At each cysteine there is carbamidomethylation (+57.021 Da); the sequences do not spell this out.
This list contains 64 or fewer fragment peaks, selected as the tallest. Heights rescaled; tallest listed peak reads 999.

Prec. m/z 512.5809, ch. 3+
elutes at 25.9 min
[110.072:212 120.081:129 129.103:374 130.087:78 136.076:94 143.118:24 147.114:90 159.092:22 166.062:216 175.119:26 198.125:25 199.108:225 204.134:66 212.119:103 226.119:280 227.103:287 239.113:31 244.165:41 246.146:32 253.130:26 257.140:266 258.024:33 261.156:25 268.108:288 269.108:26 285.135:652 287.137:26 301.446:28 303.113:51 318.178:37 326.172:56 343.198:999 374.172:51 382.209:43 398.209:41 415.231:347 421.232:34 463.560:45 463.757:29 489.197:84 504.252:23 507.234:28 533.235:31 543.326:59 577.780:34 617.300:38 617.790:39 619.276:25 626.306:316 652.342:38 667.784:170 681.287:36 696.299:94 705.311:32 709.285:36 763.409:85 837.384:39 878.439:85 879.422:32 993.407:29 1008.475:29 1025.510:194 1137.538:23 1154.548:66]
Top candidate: FHPEFDGYKPGNK
Posterior probability: 99%
Theoretical neutral mass: 1534.7205 Da
Error: +0.3 ppm
Share of listed intensity explained: 58%
Protein: Protein-glucosylgalactosylhydroxylysine glucosidase (pgghg, A0JMP0)
Protein positions: 442-454
Taxon: Danio rerio
Assignments: {"y1": 147.114, "y2": 261.156, "y3": 318.178, "y4": 415.231, "y5": 543.326, "y7": 763.409, "y7++": 382.209, "y8": 878.439, "y9": 1025.510, "y10": 1154.548, "y10++": 577.780, "y11++": 626.306, "y12+++": 463.560, "b2": 285.135, "b8": 993.407, "y1-H2O": 129.103, "y1-NH3": 130.087, "y4-NH3": 398.209, "y9-NH3": 1008.475, "y9-H2O++": 504.252, "y11-H2O++": 617.300, "y11-NH3++": 617.790, "a2": 257.140, "internal PE-CO": 199.108, "internal PE": 227.103, "internal PEF": 374.172, "internal PEFD": 489.197, "internal PEFDGY": 709.285, "imm H": 110.072, "imm F": 120.081, "imm Y": 136.076}

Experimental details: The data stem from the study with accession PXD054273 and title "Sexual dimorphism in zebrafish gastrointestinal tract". organism=Danio rerio. The sample: material: gastrointestinal tract. The proteins underwent trypsin digestion. Recorded with HCD fragmentation (instrument: Q Exactive HF).